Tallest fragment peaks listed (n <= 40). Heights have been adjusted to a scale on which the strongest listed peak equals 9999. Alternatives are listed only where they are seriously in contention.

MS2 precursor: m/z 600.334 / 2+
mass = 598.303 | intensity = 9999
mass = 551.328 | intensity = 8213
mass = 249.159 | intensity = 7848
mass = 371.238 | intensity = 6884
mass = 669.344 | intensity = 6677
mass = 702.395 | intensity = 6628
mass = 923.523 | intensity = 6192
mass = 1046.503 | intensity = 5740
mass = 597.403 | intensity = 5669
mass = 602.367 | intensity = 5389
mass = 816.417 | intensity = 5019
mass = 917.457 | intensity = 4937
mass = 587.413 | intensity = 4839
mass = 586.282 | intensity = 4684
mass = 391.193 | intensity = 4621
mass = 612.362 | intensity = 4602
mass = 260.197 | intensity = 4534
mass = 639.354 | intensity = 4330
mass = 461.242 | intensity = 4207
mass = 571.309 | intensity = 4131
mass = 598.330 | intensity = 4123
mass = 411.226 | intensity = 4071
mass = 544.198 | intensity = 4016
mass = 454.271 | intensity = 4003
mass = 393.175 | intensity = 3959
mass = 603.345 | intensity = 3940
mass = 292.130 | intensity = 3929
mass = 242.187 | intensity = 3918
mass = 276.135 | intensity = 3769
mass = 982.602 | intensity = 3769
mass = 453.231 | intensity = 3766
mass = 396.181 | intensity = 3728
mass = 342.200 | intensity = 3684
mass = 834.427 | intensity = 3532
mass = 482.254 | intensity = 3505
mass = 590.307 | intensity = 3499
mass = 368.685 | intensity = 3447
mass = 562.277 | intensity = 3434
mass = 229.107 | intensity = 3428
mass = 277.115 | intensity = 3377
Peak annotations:
y2 +LK: 260.197
y8: 923.523
y2-H2O: 242.187
a2: 249.159
Candidate: YITQYASLLK (0.60)
Measured neutral mass: 1198.653 Da

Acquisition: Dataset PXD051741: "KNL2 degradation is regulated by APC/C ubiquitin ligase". The sample analysed here came from Arabidopsis thaliana. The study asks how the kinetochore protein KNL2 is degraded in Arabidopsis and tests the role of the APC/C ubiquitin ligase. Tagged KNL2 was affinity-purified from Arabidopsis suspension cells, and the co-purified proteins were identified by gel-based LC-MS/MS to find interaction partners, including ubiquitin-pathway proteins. The sample: extract: IgG bead affinity purification, in-gel tryptic digest. The peptides come from proteins digested with trypsin. The instrument in this experiment was maXis.